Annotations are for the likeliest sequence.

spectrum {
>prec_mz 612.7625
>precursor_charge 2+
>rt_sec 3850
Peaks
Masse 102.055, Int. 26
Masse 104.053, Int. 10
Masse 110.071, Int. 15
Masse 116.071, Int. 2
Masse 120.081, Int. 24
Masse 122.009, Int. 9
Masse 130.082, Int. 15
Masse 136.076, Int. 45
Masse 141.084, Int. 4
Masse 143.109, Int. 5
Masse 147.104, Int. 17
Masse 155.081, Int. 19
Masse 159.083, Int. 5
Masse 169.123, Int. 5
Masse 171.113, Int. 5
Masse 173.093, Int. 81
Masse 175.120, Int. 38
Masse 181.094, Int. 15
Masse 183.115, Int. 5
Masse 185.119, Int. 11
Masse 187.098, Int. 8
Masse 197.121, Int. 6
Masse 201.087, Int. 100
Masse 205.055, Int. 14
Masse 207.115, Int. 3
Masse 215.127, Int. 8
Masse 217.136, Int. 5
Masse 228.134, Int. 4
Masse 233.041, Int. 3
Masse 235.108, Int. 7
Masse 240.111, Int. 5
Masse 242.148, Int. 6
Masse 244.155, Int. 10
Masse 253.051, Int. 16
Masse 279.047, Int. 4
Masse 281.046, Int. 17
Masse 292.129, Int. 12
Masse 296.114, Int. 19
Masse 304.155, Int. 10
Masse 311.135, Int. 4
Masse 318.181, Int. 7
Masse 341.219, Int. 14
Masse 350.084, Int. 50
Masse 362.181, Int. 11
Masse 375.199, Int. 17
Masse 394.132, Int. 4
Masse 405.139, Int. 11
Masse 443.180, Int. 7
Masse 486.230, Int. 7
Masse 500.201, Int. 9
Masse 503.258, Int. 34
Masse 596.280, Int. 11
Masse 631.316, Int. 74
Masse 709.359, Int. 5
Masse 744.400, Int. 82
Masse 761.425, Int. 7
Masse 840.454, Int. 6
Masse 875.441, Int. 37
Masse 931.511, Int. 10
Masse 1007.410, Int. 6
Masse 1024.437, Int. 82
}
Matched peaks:
  175.12 y1
  375.20 y3
  503.26 y4
  631.32 y5
  744.40 y6
  875.44 y7
  1024.44 y8
  201.09 b2
  350.08 b3
  486.23 y4-NH3
  1007.41 y8-NH3
  173.09 a2
  242.15 int LQ
  253.05 int C[Methylthio]M-CO
  279.05 int EC[Methylthio]
  281.05 int C[Methylthio]M
  394.13 int C[Methylthio]ML
  102.06 imm(E)
  104.05 imm(M)
Proposed peptide: AEC[Methylthio]MLQQAER (very strong, 99%)
Monoisotopic mass: 1223.5097 Da
Error: +0.6 ppm
Intensity explained: 62%
Bond coverage: 7 of 9
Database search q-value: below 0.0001
Source protein: Lymphocyte cytosolic protein 1 (LCP1, A0A8V0XLM7)
Location: 370-379
Measured neutral mass: 1223.510 Da
Order taken from the database: A1-E2, A8-E9

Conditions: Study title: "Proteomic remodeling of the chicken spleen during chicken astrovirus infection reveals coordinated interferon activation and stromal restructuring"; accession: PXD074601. Organism(s): Gallus gallus. Conditions of this sample: strain: specific-pathogen-free White Leghorn; material: spleen; time: 4 days post-infection. Digestion: trypsin. For these measurements the instrument was Q Exactive.